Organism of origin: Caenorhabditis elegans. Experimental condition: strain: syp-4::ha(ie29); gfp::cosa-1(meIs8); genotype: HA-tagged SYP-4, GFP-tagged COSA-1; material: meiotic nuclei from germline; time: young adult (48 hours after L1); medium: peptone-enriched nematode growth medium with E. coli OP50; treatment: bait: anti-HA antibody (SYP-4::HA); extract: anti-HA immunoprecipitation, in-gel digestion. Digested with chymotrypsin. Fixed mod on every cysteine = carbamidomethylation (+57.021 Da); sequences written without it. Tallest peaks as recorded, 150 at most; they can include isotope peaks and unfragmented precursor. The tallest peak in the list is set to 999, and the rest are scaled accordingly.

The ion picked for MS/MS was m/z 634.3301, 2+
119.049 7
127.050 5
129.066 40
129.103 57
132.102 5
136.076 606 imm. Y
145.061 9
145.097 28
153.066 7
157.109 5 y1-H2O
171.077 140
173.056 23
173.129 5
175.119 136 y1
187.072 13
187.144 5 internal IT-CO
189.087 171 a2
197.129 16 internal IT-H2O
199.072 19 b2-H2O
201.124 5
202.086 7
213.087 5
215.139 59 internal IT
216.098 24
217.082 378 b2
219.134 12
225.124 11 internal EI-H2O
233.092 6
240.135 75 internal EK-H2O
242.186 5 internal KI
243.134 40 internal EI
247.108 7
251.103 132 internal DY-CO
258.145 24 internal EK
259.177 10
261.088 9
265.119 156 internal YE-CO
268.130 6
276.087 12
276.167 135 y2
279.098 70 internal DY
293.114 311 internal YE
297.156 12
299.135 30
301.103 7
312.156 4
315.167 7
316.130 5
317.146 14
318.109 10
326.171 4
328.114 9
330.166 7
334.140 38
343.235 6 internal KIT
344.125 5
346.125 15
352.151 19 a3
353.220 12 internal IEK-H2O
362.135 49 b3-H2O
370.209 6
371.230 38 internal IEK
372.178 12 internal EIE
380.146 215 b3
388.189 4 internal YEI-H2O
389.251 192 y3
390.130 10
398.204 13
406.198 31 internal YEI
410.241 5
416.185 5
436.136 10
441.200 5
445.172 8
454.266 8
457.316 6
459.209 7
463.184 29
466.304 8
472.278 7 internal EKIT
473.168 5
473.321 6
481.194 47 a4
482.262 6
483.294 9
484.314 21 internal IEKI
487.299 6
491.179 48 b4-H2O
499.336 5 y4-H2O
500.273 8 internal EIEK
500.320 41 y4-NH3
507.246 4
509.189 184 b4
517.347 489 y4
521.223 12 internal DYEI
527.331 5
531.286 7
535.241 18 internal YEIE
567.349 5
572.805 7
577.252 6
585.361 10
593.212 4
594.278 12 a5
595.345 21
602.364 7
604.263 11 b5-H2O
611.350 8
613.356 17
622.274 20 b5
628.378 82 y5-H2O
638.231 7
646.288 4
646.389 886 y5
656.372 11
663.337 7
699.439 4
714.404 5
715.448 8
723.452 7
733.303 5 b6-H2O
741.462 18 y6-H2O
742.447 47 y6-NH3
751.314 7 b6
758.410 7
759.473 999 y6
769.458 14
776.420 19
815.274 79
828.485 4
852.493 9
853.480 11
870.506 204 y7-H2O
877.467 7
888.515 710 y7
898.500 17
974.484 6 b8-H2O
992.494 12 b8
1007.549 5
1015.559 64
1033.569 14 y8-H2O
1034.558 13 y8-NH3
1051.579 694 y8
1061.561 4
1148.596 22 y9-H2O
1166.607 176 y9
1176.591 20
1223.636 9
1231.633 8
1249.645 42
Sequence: TDYEIEKITR, 0.99
Chemical formula: C55H90N14O20
Mass error: +0.1 ppm
Matched intensity: 86%
Backbone bonds with an ion: 9 of 9
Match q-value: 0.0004
Species: Caenorhabditis elegans
Neutral mass: 1266.646 Da
Stretches of unproven order: none